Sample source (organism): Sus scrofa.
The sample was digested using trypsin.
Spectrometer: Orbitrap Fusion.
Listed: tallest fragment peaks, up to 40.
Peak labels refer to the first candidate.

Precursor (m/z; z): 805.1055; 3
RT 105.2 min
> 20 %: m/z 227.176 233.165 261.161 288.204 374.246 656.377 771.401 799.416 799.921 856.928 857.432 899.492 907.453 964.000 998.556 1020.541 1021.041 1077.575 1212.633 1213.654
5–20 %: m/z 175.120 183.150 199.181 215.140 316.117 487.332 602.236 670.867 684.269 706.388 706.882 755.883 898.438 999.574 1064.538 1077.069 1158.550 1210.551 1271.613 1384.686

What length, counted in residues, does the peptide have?
The peptide has 22 residues.

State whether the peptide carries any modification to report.
None.

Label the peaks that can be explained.
175.120 [y(1)], 288.204 [y(2)], 656.377 [y(6)], 771.401 [y(7)], 899.492 [y(8)], 998.556 [y(9)], 670.867 [y(12) 2+], 706.388 [y(13) 2+], 799.416 [y(15) 2+], 856.928 [y(16) 2+], 907.453 [y(17) 2+], 964.000 [y(18) 2+], 1020.541 [y(19) 2+], 1077.069 [y(20) 2+], 261.161 [b(2)], 374.246 [b(3)], 487.332 [b(4)], 898.438 [y(17)-H2O 2+], 233.165 [a(2)], 199.181 [int LI-CO], 215.140 [int IT], 227.176 [int LI], 799.921 [y(15) 2+ isotope], 857.432 [y(16) 2+ isotope], 1021.041 [y(19) 2+ isotope], 1077.575 [y(20) 2+ isotope]

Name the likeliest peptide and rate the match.
FLILITDGEAQDVVKDPAEALR
Confidence in the match: confident, 99%

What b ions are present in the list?
b2, b3 and b4.